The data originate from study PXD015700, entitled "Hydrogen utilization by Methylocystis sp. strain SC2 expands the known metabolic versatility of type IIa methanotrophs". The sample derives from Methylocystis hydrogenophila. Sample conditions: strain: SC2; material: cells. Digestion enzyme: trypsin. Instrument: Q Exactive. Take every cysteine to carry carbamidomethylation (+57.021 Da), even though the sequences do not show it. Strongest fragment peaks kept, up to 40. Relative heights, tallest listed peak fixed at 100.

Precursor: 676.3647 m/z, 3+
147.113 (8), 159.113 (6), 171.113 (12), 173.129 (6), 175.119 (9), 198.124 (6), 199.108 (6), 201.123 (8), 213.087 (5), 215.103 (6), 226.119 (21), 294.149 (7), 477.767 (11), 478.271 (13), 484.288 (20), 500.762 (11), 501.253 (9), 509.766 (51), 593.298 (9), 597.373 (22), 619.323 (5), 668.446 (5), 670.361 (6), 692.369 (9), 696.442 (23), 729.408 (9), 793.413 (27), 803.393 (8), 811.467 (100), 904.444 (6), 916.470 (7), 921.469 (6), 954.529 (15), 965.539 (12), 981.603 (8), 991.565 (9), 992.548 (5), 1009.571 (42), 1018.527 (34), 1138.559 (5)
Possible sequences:
- RVLDIVDPTPQTVDALM[Oxidation]K (prob. 0.99)
Modifications: oxidation on M17
Molecular formula: C88H151N23O29S
Share of listed intensity explained: 89%
Backbone bonds with an ion: 12 of 17
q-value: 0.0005
Observed mass: 2026.072 Da
Residues whose order the peaks leave open: R1-D4, P8-T9, A15-L16
Assigned peaks:
147.113 8 y1
159.113 6 ?
171.113 12 int PT-CO
173.129 6 int TV-CO
175.119 9 ?
198.124 6 int PQ-CO
199.108 6 int PT
201.123 8 int TV
213.087 5 int DP
215.103 6 int VD
226.119 21 int PQ
294.149 7 y2
477.767 11 y9-CH4SO(2+)
478.271 13 y4
484.288 20 b4
500.762 11 y9-H2O(2+)
501.253 9 y9-NH3(2+)
509.766 51 y9(2+)
593.298 9 y5
597.373 22 b5
619.323 5 ?
668.446 5 a6
670.361 6 parent-H2O(3+)
692.369 9 y6
696.442 23 b6
729.408 9 ?
793.413 27 y7
803.393 8 ?
811.467 100 b7
904.444 6 y8-NH3
916.470 7 ?
921.469 6 y8
954.529 15 y9-CH4SO
965.539 12 ?
981.603 8 ?
991.565 9 b9-H2O
992.548 5 b9-NH3
1009.571 42 b9
1018.527 34 y9
1138.559 5 ?